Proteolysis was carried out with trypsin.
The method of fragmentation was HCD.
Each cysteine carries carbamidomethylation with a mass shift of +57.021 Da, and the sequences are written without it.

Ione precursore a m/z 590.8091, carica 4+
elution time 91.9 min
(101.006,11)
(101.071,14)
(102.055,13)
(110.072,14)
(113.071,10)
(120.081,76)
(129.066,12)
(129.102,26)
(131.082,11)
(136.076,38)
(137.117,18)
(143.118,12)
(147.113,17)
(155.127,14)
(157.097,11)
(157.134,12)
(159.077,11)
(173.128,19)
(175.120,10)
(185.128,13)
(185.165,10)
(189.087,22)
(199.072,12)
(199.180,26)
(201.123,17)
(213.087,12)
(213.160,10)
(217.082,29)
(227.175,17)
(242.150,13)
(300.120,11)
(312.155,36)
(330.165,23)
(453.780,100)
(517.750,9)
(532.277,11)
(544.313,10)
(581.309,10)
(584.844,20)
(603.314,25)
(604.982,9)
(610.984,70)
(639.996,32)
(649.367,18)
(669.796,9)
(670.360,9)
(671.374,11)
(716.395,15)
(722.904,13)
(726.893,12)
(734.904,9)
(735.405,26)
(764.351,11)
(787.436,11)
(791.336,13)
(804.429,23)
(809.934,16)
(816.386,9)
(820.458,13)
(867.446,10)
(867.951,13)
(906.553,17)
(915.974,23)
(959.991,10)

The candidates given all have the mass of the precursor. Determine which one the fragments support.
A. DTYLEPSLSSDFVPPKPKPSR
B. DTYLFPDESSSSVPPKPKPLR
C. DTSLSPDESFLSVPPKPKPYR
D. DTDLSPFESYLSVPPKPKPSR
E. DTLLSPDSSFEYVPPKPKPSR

E
In terms of matched b and y ions, the counts are 4 for A, 2 for B, 3 for C, 4 for D and 13 for E.

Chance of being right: 0.99
Identified fragments: 175.120 (y1), 906.553 (y8), 453.780 (y8^2), 584.844 (y10^2), 649.367 (y11^2), 722.904 (y12^2), 809.934 (y14^2), 867.446 (y15^2), 915.974 (y16^2), 610.984 (y16^3), 639.996 (y17^3), 217.082 (b2), 330.165 (b3), 199.072 (b2-H2O), 312.155 (b3-H2O), 189.087 (a2), 173.128 (internal LS-CO), 199.180 (internal LL-CO), 201.123 (internal LS), 213.087 (internal PD), 227.175 (internal LL), 300.120 (internal SPD), 102.055 (imm(E)), 120.081 (imm(F)), 136.076 (imm(Y)), 867.951 (y15^2+i)